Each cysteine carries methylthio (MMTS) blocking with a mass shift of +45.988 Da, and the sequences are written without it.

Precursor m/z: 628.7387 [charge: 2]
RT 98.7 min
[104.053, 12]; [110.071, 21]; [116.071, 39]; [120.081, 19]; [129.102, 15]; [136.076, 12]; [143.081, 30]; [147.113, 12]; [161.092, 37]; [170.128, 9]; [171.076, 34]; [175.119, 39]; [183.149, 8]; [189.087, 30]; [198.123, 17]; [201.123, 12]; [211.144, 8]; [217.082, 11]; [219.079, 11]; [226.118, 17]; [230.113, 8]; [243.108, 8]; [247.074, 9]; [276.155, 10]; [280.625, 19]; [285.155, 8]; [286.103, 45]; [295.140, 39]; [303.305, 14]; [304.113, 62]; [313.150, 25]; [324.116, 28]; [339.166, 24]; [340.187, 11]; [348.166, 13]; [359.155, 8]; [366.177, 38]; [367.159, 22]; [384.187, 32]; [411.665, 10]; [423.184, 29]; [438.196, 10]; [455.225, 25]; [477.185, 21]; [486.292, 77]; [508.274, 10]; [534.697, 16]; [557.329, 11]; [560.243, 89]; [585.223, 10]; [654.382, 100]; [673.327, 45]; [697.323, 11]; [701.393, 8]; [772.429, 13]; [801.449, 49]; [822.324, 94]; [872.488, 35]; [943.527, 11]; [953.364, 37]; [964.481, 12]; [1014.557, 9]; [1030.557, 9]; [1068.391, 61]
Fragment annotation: 175.12 y1 +R, 324.12 y2 +C, 423.18 y3 +V, 560.24 y4 +H, 673.33 y5 +I, 822.32 y6 +C, 411.67 y6++, 953.36 y7 +M, 477.19 y7++, 1068.39 y8 +D, 534.70 y8++, 585.22 y9++ +T, 189.09 b2 +ST, 304.11 b3 +D, 171.08 b2-H2O, 286.10 b3-H2O, 161.09 a2, 217.08 internal TD, 219.08 internal DM-CO, 247.07 internal DM, 104.05 imm. M, 110.07 imm. H
Interpretation: STDMCIHVCR
Est. probability: 0.99
Competing matches: none
Theoretical neutral mass: 1255.4640 Da; Matched intensity: 46%; Bonds covered: 9 of 9; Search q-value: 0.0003; From protein: F-box-like/WD repeat-containing protein TBL1X (Tbl1x, Q9QXE7); Protein positions: 339-348; Protein's organism: Mus musculus; Order not shown by the fragments: none

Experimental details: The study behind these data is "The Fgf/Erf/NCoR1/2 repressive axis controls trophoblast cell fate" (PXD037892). Sample source (organism): Mus musculus. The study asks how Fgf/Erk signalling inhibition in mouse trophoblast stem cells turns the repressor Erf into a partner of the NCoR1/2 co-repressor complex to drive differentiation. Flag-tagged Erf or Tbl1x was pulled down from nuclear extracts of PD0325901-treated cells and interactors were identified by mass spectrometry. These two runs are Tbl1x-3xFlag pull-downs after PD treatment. Conditions of this sample: strain: TSGFP trophoblast stem cell line; material: trophoblast stem cells; genotype: Tbl1x-3xFlag overexpression; treatment: PD0325901; dose: 3 µM; extract: anti-FLAG co-immunoprecipitation of nuclear extract, on-bead digest; method: Q Exactive HF. Cleaved with trypsin. Precursor fragmentation: HCD.